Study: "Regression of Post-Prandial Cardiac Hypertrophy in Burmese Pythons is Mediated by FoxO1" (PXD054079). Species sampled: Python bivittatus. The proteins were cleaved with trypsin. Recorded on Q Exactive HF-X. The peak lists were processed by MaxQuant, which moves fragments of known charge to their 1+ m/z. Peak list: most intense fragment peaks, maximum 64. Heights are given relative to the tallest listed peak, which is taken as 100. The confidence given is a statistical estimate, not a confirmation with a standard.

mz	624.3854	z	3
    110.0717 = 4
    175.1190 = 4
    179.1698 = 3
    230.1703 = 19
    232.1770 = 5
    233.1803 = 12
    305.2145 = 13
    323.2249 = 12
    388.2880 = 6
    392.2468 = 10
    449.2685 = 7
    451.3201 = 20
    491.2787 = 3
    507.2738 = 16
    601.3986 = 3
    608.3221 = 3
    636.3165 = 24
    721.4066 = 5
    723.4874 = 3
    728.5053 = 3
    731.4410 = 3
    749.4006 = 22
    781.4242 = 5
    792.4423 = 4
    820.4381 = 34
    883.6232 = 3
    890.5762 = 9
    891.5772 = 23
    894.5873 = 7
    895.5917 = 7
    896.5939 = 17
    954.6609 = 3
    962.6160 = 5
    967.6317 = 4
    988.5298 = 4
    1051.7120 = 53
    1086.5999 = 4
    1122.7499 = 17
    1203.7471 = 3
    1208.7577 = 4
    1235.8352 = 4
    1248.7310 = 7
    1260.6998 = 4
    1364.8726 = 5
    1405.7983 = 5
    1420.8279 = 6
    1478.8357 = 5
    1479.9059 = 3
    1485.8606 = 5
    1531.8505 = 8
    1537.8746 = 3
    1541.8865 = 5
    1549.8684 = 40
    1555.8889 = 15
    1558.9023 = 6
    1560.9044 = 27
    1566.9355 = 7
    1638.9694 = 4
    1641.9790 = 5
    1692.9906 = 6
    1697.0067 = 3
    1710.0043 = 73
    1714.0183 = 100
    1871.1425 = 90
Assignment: (+304.21)-SDELAPAK(+304.21)K(+304.21)
P(correct): 99%
Chemical formula: C65[13C]21H146N14[15N]6O24
Monoisotopic mass: 1870.1345 Da
Intensity explained: 41%
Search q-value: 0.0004
Protein: ATP-citrate synthase (ACLY, A0A9F2N4B9)
Protein positions: 461-469
Species: Python bivittatus
Order not shown by the fragments: none
Fragment annotation: 451.3201 y1; 883.6232 y2; 954.6609 y3; 1051.7120 y4; 1122.7499 y5; 1235.8352 y6; 1364.8726 y7; 1479.9059 y8; 392.2468 b1; 507.2738 b2; 636.3165 b3; 749.4006 b4; 820.4381 b5; 988.5298 b7; 1420.8279 b8; 608.3221 a3; 721.4066 a4; 792.4423 a5; 1871.1425 parent; 601.3986 PAK(+304.21) internal; 305.2145 cleaved tag